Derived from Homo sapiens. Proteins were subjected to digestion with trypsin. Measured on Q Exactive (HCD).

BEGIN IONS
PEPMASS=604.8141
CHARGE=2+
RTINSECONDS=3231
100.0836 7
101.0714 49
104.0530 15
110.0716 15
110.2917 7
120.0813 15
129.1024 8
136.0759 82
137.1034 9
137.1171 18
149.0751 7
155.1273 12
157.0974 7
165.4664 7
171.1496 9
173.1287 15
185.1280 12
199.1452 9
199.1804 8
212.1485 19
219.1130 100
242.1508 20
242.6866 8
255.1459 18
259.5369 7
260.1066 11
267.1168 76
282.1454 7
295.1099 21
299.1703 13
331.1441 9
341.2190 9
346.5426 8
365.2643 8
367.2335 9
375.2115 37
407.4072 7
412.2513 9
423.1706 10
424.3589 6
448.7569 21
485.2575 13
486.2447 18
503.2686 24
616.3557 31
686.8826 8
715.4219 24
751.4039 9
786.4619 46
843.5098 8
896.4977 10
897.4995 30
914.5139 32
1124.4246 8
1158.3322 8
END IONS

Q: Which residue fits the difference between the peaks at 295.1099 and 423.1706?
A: It works out to 128.0607, which fits glutamine (Q) (residue mass 128.0586).

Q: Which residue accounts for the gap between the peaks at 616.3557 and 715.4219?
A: The two peaks differ by 99.0662; this matches valine (V), residue mass 99.0684.

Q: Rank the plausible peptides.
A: YMQAVIQYGK[Label:13C(6)15N(2)]
P(correct): 99%

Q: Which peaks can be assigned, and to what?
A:
y1+ 155.1273
y2+ 212.1485
y3+ 375.2115
y4+ 503.2686
y5+ 616.3557
y6+ 715.4219
y7+ 786.4619
y8+ 914.5139
b2+ 295.1099
b3+ 423.1706
y1-H2O+ 137.1171
y4-H2O+ 485.2575
y4-NH3+ 486.2447
y8-NH3+ 897.4995
a2+ 267.1168
int(IQ) 242.1508
int(MQ) 260.1066
int(QAV) 299.1703
int(MQA) 331.1441
int(VIQ) 341.2190
Imm-Q 101.0714
Imm-M 104.0530
Imm-Y 136.0759

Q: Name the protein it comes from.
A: Peptidyl-prolyl cis-trans isomerase FKBP5 (FKBP5, Q13451), residues 284 to 293.